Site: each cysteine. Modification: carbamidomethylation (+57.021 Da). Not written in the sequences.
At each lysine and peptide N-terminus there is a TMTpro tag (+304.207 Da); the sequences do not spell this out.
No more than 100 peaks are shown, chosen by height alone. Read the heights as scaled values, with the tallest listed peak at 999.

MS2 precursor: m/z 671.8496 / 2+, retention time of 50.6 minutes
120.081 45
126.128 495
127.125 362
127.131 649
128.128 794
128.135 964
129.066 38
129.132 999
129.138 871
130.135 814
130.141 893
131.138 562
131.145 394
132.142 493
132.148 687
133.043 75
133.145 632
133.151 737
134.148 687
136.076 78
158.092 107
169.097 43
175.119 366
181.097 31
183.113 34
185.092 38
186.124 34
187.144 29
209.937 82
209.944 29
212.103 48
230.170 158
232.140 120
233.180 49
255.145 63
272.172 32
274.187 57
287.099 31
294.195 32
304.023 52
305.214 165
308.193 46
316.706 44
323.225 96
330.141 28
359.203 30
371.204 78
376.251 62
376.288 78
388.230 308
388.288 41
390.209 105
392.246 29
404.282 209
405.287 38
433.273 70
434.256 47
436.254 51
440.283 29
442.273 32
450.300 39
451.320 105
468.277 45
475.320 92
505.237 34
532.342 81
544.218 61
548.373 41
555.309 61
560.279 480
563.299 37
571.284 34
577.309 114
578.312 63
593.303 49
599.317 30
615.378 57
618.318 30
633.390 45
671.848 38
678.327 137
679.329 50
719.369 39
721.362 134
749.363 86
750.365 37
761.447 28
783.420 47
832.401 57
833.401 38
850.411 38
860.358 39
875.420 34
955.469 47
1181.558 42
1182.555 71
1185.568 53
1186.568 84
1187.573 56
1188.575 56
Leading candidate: YSLDGDNVR
How sure: 0.99
Chemical formula: C51[13C]7H92N14[15N]2O20 | Error: -0.2 ppm | Backbone bonds with an ion: 6 of 8 | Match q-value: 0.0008 | From protein: 3'-phosphoadenosine 5'-phosphosulfate synthase 2 (Papss2, F7FL77) | Species: Rattus norvegicus | Measured neutral mass: 1341.685 Da
Annotation: 129.13 is reporter ion | 128.14 is reporter ion | 130.14 is reporter ion | 129.14 is reporter ion | 130.14 is reporter ion | 128.13 is reporter ion | 133.15 is reporter ion | 132.15 is reporter ion | 134.15 is reporter ion | 127.13 is reporter ion | 133.15 is reporter ion | 131.14 is reporter ion | 126.13 is reporter ion | 132.14 is reporter ion | 560.28 is y5 | 131.15 is reporter ion | 175.12 is y1 | 127.13 is reporter ion | 388.23 is y3 | 305.21 is whole tag | 158.09 is y1-NH3 | 371.20 is y3-NH3 | 136.08 is imm. Y | 555.31 is b2 | 274.19 is y2 | 783.42 is b4 | 955.47 is b6 | 468.28 is b1 | 671.85 is parent(2+) | 875.42 is y8 | 287.10 is internal-GDN | 440.28 is a1

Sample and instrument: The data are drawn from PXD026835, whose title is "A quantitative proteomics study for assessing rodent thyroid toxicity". The sample originates from Rattus norvegicus. The sample: strain: Wistar (RjHan:WI), male; material: liver; fraction: 2. The digest was prepared with trypsin. Precursors were fragmented using HCD; instrument: Q Exactive HF.